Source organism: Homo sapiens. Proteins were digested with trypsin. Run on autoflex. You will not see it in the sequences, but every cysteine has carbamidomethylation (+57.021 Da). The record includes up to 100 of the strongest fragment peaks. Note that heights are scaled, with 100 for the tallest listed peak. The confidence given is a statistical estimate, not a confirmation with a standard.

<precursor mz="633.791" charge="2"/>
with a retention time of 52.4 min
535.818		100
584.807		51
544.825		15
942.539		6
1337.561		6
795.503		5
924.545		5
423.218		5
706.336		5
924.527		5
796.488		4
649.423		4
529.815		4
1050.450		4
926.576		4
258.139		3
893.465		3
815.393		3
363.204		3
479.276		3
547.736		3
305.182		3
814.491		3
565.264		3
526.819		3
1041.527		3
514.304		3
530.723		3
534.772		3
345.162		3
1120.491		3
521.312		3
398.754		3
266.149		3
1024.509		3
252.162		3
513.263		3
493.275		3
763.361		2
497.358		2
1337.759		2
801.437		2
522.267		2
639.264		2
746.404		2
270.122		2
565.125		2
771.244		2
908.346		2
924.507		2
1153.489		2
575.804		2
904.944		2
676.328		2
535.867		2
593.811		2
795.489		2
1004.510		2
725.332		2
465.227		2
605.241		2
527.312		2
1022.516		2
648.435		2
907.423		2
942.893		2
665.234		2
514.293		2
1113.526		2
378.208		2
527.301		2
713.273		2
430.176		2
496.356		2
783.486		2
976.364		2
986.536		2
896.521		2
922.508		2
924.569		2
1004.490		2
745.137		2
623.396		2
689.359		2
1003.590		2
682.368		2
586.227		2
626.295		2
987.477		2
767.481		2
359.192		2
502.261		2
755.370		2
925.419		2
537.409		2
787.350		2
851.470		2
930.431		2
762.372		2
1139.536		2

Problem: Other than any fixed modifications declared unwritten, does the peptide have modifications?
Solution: Yes. To be listed: phosphorylation on S5 and phosphorylation on T6.

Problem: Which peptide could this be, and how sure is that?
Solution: ILRLS[+79.9663]T[+79.9663]FEK, strong, 95%

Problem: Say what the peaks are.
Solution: 258.139 [y2-H2O+], 423.218 [y3+], 496.356 [b4+], 584.807 [p-H3PO4++], 586.227 [y4-H2O+], 746.404 [b6-H3PO4+], 771.244 [y5+], 893.465 [b7-H3PO4+], 1022.516 [b8-H3PO4+], 1120.491 [b8+], 1153.489 [y8+]